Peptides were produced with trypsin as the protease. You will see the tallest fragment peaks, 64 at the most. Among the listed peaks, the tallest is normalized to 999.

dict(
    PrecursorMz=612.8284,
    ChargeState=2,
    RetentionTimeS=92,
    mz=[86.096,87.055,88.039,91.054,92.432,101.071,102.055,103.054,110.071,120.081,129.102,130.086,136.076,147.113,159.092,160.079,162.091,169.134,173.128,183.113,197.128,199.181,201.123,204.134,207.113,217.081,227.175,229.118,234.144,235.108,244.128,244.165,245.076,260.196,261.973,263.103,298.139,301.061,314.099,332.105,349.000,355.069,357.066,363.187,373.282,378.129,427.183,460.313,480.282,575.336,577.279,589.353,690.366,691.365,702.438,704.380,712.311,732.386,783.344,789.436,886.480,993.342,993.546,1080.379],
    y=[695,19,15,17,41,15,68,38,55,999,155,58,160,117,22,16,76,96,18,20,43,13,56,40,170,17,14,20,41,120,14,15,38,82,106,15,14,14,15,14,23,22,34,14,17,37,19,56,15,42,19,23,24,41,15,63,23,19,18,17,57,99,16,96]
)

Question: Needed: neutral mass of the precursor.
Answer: It comes to 1223.642 Da, via (m/z − 1.00728) × 2.

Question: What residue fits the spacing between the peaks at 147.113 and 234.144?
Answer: Measured gap 87.031 versus residue mass 87.032: a match to serine (S).

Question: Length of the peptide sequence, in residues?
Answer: Residues: 11.

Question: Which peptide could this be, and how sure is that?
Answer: [Gln->pyro-Glu]-QNLPVLDEVSK
Confidence in the match: 98%

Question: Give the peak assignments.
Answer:
ion	m/z
immonium L/I	86.096
immonium N	87.055
immonium D	88.039
immonium Q	101.071
immonium E	102.055
y1-H2O	129.102
y1-NH3	130.086
y1	147.113
y2	234.144
y5	577.279
y6	690.366
y7	789.436
y8	886.480

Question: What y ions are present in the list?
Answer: y1, y2, y5, y6, y7 and y8.

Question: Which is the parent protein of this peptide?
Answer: Transketolase (AA977_01770, A0A1A9HDV4, Helicobacter pylori), residues 506 to 516; number of other genes with the same peptide: 15.

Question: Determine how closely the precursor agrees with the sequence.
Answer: The theoretical value, m/z 612.8272, yields a relative error of +2.0 ppm.